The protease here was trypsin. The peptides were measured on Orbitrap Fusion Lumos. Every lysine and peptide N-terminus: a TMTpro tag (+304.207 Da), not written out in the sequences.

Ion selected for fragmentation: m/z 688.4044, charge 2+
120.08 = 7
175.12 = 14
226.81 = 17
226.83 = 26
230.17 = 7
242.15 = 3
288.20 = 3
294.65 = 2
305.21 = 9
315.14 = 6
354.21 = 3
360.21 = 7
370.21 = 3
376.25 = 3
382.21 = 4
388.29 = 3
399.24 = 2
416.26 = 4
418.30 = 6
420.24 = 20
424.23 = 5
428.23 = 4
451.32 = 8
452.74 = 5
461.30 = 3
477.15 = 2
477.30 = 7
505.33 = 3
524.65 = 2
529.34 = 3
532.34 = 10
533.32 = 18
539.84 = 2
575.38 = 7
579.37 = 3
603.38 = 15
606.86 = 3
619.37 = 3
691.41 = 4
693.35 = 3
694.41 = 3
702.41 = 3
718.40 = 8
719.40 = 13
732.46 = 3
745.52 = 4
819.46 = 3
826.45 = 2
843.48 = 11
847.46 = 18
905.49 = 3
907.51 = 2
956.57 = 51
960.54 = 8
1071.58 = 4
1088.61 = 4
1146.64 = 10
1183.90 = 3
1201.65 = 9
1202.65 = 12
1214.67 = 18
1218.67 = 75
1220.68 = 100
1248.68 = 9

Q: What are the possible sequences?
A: DIWQLQLR
Assignment confidence: 0.99

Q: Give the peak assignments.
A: 175.12 is y(1), 288.20 is y(2), 305.21 is tag ion, 370.21 is internal-QLQ, 399.24 is y(3)-NH3, 416.26 is y(3), 420.24 is b(1), 428.23 is internal-IWQ, 505.33 is a(2), 529.34 is y(4), 533.32 is b(2), 691.41 is a(3), 719.40 is b(3), 826.45 is y(6)-NH3, 843.48 is y(6), 847.46 is b(4), 956.57 is y(7), 960.54 is b(5), 1071.58 is b(6)-NH3, 1088.61 is b(6)